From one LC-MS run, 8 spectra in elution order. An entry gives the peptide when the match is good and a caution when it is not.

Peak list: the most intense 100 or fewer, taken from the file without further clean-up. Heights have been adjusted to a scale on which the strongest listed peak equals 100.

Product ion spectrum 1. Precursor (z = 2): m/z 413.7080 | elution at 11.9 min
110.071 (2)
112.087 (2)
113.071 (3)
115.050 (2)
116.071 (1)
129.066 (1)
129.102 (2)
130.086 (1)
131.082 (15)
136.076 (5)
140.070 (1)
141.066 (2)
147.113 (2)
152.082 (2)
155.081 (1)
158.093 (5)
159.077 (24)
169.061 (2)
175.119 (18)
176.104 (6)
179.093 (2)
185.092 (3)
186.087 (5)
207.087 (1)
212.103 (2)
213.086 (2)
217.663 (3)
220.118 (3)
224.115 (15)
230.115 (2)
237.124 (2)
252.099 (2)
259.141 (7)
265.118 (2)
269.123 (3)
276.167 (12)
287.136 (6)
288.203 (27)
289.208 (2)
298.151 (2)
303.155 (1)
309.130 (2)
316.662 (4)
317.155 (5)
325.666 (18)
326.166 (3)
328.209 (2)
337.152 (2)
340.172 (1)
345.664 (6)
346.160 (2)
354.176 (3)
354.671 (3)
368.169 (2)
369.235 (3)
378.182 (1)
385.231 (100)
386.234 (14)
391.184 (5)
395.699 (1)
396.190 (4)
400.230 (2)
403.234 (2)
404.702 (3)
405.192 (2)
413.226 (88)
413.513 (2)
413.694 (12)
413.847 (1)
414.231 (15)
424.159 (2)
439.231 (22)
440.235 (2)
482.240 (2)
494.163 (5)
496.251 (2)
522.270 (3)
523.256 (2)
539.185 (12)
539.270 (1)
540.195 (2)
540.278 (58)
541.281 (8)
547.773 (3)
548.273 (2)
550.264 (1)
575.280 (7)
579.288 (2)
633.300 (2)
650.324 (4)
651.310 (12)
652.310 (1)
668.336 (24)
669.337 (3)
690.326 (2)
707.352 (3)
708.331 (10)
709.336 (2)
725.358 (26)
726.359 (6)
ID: TGQTYTR (0.99)
Modifications: none | Explained intensity: 44%
Fragment annotation:
immonium R-NH3	112.087
a2	131.082
immonium Y	136.076
b2-H2O	141.066
y1-NH3	158.093
b2	159.077
y1	175.119
internal GQ	186.087
internal QT-H2O	212.103
internal QT	230.115
internal TY-CO	237.124
a3	259.141
internal TY	265.118
b3-H2O	269.123
y2	276.167
b3	287.136
y5-H2O^2	325.666
y5-H2O^2 iso1	326.166
y6-H2O^2	354.176
y6-NH3^2	354.671
prec-H2O^2	404.702
prec-NH3^2	405.192
y3	439.231
y3 iso1	440.235
y4-H2O	522.270
y4-NH3	523.256
y4	540.278
y4 iso1	541.281
y5-H2O	650.324
y5-NH3	651.310
y5-NH3 iso1	652.310
y5	668.336
y5 iso1	669.337
y6-H2O	707.352
y6-NH3	708.331
y6-NH3 iso1	709.336
y6	725.358
y6 iso1	726.359

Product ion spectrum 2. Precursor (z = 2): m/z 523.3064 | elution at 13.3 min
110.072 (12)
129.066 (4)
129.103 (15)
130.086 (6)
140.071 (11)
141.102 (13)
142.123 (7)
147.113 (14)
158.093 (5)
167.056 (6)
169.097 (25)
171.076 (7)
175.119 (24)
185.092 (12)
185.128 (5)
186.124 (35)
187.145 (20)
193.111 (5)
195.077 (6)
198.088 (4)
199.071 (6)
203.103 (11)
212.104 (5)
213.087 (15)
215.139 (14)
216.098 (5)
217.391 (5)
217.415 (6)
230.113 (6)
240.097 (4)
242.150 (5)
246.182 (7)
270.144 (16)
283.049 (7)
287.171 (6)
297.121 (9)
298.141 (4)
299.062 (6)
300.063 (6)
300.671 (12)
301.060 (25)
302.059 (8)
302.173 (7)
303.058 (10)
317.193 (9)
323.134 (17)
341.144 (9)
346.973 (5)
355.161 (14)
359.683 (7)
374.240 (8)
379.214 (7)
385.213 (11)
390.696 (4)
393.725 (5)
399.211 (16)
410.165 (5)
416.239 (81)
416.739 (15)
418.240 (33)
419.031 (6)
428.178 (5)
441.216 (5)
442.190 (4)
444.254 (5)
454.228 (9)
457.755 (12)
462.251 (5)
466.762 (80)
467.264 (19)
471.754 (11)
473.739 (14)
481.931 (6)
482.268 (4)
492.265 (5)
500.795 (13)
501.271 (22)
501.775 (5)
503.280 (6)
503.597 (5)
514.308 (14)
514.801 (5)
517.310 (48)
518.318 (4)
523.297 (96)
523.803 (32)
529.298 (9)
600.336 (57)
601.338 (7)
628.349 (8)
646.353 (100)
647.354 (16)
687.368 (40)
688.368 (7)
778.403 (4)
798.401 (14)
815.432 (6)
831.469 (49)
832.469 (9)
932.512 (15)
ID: LTK(+57.02)EVTAAR (0.75); or something unlisted (0.25)
Fragment annotation:
y1-NH3	158.093
y1	175.119
a2	187.145
b2	215.139
internal TK(+57.02)	287.171
y3	317.193
y7^2	416.239
y7^2 iso1	416.739
y4	418.240
y8-H2O^2	457.755
y8^2	466.762
y8^2 iso1	467.264
y5	517.310
y5 iso1	518.318
b4	529.298
y6	646.353
y6 iso1	647.354
y7	831.469
y7 iso1	832.469
y8	932.512

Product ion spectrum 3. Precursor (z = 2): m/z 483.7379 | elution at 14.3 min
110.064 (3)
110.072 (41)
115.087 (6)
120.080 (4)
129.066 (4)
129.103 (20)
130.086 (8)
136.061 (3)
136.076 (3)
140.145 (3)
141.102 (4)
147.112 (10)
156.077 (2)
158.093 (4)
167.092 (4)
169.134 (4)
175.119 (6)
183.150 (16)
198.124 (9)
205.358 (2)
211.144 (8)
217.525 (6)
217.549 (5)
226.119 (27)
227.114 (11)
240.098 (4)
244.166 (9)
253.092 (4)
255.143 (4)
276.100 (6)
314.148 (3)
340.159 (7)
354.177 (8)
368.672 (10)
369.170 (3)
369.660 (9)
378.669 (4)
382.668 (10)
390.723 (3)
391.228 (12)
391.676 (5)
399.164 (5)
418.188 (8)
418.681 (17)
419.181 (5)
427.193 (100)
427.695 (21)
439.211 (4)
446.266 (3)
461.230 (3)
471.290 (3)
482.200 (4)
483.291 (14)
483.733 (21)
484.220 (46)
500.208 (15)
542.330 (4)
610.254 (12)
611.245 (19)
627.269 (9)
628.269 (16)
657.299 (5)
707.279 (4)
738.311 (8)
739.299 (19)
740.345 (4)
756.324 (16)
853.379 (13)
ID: LPQQTGDHA (0.99)
Modifications: none | Explained intensity: 62%
Fragment annotation:
immonium H	110.072
a2	183.150
internal PQ-CO	198.124
b2	211.144
internal PQ	226.119
y2	227.114
internal DH	253.092
internal PQQ	354.177
y7-H2O^2	369.660
y7^2	378.669
y4	399.164
y8-H2O^2	418.188
y8-NH3^2	418.681
y8-NH3^2 iso1	419.181
y8^2	427.193
y8^2 iso1	427.695
b8^2	439.211
prec^2	483.733
y5	500.208
y6-H2O	610.254
y6-NH3	611.245
internal PQQTGD	627.269
y6	628.269
y7-H2O	738.311
y7-NH3	739.299
y7	756.324
y8	853.379

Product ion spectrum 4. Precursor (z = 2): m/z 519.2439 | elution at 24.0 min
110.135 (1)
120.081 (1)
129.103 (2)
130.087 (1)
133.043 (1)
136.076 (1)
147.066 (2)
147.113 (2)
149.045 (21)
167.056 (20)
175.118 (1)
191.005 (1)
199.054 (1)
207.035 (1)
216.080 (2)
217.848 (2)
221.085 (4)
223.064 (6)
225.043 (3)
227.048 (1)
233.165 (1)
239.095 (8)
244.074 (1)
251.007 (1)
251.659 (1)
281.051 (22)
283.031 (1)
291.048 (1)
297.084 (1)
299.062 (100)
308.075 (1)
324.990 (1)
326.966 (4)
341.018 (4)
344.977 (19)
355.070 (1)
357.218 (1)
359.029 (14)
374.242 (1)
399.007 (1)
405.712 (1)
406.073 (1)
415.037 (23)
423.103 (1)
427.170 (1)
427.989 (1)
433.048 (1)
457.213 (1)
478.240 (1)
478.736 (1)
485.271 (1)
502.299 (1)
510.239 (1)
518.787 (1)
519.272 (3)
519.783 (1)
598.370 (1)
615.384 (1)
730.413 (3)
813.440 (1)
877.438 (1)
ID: C(+57.02)M(+15.99)DLQNLK (0.65); or something unlisted (0.35)
Fragment annotation:
y1-H2O	129.103
y1-NH3	130.087
a1	133.043
y1	147.113
b2-CH4SO	244.074
b2	308.075
y3-NH3	357.218
y3	374.242
b3	423.103
y4-NH3	485.271
y4	502.299
prec-H2O^2	510.239
y5	615.384
y6	730.413
y7	877.438

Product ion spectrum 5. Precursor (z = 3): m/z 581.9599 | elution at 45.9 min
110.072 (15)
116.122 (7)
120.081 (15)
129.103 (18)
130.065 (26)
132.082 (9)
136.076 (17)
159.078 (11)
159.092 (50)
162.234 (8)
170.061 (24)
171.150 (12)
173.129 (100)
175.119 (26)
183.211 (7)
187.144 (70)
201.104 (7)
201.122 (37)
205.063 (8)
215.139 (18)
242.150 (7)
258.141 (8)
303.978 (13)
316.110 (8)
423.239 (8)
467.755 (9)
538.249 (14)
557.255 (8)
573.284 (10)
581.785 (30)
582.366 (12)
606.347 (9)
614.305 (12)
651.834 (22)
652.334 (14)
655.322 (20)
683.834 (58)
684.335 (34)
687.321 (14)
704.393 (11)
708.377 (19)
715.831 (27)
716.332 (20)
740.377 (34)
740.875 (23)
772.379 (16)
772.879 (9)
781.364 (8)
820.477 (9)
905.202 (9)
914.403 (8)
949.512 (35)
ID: SIIGMIDM(+31.99)FHKYTR (0.25); or SIIGM(+31.99)IDMFHKYTR (0.10); or something unlisted (0.65)
Same sequence; the site is what is uncertain.
Fragment annotation (first sequence):
immonium H	110.072
immonium F	120.081
immonium Y	136.076
a2	173.129
y1	175.119
b2	201.122
y10^2	687.321
y5	704.393
y11^2	715.831
y11^2 iso1	716.332
y12^2	772.379
y12^2 iso1	772.879

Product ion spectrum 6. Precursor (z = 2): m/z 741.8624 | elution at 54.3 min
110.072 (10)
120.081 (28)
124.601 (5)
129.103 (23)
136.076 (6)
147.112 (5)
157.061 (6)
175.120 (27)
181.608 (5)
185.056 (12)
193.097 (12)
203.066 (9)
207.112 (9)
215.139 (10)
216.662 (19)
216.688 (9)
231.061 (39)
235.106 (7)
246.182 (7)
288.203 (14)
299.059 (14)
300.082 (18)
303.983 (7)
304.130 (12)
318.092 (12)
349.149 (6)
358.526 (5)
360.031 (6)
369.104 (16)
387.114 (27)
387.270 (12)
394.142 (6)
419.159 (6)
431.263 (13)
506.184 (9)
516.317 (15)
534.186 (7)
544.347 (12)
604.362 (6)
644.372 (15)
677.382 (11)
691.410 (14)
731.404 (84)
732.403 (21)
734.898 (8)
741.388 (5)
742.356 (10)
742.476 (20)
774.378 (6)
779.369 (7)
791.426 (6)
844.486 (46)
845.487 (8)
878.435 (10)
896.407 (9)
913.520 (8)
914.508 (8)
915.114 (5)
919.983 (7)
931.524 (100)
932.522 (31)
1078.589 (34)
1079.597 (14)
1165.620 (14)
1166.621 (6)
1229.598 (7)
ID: DDSSFSLSQEVLR (0.99)
Modifications: none | Explained intensity: 61%
Fragment annotation:
immonium F	120.081
y1	175.120
a2	203.066
internal SF-CO	207.112
b2	231.061
internal SF	235.106
y2	288.203
b3-H2O	300.082
b3	318.092
b4-H2O	387.114
y3	387.270
y4	516.317
b5-H2O	534.186
y5	644.372
y6	731.404
y6 iso1	732.403
y7	844.486
y7 iso1	845.487
y8-H2O	913.520
y8	931.524
y8 iso1	932.522
y9	1078.589
y9 iso1	1079.597
y10	1165.620
y10 iso1	1166.621

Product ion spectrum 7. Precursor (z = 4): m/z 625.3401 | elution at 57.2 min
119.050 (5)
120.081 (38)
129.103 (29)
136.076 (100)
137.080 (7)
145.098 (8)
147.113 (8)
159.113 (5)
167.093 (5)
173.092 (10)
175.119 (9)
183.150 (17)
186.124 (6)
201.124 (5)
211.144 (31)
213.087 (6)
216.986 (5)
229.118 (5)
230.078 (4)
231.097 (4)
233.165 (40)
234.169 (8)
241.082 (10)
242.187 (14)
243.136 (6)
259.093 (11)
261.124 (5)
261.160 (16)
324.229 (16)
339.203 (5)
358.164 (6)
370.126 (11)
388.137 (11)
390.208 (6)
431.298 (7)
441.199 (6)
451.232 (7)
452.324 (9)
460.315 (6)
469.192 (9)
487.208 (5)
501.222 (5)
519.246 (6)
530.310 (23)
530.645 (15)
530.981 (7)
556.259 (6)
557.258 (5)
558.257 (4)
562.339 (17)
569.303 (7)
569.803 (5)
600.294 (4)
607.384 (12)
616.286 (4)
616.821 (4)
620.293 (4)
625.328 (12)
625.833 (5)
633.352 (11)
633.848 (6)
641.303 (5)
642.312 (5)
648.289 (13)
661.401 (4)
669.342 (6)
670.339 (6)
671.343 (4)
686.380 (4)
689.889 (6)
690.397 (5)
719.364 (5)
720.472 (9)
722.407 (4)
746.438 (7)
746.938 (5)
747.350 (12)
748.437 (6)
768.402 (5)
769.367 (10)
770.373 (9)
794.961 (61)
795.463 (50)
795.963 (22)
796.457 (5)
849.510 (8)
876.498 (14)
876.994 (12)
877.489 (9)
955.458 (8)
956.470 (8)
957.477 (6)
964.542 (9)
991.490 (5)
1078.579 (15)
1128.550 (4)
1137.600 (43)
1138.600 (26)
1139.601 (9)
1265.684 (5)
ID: FLEEEVYPLLKPYESVMK(+57.02)VK (0.90)
Modifications: carbamidomethylation on K18 | Explained intensity: 75%
Fragment annotation:
immonium F	120.081
y1-H2O	129.103
immonium Y	136.076
immonium Y iso1	137.080
y1	147.113
internal PL-CO	183.150
internal EV-CO	201.124
internal PL	211.144
internal EV	229.118
internal EE-CO	231.097
a2	233.165
a2 iso1	234.169
internal EE-H2O	241.082
internal LK	242.187
internal LE	243.136
internal EE	259.093
internal YP	261.124
b2	261.160
internal PLL	324.229
internal EEV	358.164
internal EEE-H2O	370.126
internal EEE	388.137
b3	390.208
y3	431.298
internal PLLK	452.324
internal EEEV	487.208
internal LEEE	501.222
b4	519.246
y13^3	530.310
y13^3 iso1	530.645
y13^3 iso2	530.981
y4	562.339
y9^2	569.303
y9^2 iso1	569.803
a5	620.293
y10^2	633.352
y10^2 iso1	633.848
b5	648.289
y5	661.401
y11^2	689.889
a6	719.364
y12^2	746.438
y12^2 iso1	746.938
b6	747.350
y6	748.437
y13^2	794.961
y13^2 iso1	795.463
y13^2 iso2	795.963
y13^2 iso3	796.457
y14^2	876.498
y14^2 iso1	876.994
y14^2 iso2	877.489
y9	1137.600
y9 iso1	1138.600
y9 iso2	1139.601
y10	1265.684

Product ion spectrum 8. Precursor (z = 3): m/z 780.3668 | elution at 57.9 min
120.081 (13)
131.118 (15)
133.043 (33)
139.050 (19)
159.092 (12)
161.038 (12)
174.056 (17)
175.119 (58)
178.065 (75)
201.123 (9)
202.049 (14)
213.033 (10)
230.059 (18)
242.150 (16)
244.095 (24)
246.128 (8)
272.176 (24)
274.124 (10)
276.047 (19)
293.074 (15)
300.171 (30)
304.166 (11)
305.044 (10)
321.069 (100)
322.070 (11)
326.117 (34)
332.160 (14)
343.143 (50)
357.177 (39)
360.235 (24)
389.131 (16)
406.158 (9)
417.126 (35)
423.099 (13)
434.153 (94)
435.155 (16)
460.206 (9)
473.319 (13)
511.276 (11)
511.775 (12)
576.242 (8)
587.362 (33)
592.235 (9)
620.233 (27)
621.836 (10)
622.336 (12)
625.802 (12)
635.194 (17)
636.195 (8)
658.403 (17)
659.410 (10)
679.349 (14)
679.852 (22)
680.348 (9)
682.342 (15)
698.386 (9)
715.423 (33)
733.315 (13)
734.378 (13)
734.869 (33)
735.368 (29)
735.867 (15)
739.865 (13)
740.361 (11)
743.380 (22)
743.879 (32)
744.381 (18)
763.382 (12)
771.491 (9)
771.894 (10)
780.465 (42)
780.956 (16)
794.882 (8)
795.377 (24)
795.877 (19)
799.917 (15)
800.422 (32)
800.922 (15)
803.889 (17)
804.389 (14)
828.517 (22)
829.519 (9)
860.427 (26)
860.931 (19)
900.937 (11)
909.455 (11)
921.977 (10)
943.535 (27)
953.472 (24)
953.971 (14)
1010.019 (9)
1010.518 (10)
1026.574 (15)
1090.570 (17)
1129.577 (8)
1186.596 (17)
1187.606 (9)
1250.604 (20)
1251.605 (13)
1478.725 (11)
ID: C(+57.02)C(+57.02)LWIQDLC(+57.02)M(+15.99)DLQNLK(+57.02)R (0.70); or something unlisted (0.30)
Fragment annotation:
a1	133.043
immonium W	159.092
y1	175.119
internal IQ	242.150
internal QD	244.095
internal C(+57.02)L-CO	246.128
internal LW-CO	272.176
internal C(+57.02)L	274.124
a2	293.074
internal LW	300.171
b2	321.069
b2 iso1	322.070
internal IQD	357.177
y2	360.235
a3	406.158
internal C(+57.02)M(+15.99)D	423.099
b3	434.153
b3 iso1	435.155
y3	473.319
y4	587.362
a4	592.235
b4	620.233
y9^2	625.802
y10^2	682.342
y5-NH3	698.386
y5	715.423
b5	733.315
y11^2	739.865
y11^2 iso1	740.361
y12-CH4SO^2	771.894
y12-H2O^2	794.882
y12-NH3^2	795.377
y12-NH3^2 iso1	795.877
y12^2	803.889
y12^2 iso1	804.389
y13^2	860.427
y13^2 iso1	860.931
y7	943.535
y14^2	953.472
y14^2 iso1	953.971
y15^2	1010.019
y15^2 iso1	1010.518
y8-CH4SO	1026.574
y8	1090.570
y9-CH4SO	1186.596
y9-CH4SO iso1	1187.606
y9	1250.604
y9 iso1	1251.605
y11	1478.725

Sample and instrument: The origin of the sample is Homo sapiens. Digestion protease: trypsin. MS instrument: Q Exactive | fragmentation: HCD.